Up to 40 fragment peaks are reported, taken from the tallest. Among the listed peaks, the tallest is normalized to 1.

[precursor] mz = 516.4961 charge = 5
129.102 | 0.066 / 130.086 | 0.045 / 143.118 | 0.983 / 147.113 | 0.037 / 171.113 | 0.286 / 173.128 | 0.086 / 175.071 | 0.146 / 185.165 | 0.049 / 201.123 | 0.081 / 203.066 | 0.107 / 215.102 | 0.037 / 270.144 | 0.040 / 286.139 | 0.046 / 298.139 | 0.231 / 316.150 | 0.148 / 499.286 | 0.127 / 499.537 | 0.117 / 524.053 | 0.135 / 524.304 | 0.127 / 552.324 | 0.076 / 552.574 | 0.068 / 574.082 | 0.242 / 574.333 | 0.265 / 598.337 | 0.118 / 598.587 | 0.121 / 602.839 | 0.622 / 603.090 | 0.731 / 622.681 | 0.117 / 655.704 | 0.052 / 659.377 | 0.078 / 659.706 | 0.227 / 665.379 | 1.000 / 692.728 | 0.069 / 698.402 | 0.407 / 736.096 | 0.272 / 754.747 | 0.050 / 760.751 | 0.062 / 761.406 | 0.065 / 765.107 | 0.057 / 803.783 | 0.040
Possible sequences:
* AVDSLVPIGRGQRELIIGDRQTGK [90%]
PTMs: none; Formula: C110H192N36O35; Theoretical neutral mass: 2577.4351 Da; Precursor mass error: +3.5 ppm; Matched intensity: 55%; Backbone bonds with an ion: 6 of 23; Residues the ladder does not order: A1-V2, P7-G23
Labelled peaks: y1-H2O (129.102), y1-NH3 (130.086), a2 (143.118), y1 (147.113), b2 (171.113), int(SL-CO) (173.128), int(DS-CO) (175.071), int(SL) (201.123), int(DS) (203.066), int(VD) (215.102), b3 (286.139), int(DSL-H2O) (298.139), int(DSL) (316.150), b11-H2O++ (524.304), y18+++ (665.379), y19+++ (698.402), y20+++ (736.096), y21+++ (765.107)

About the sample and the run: Species sampled: Homo sapiens. Conditions of this sample: method: Q Exactive, LC-MS/MS. Protease for the digest: trypsin. Fragmentation: HCD.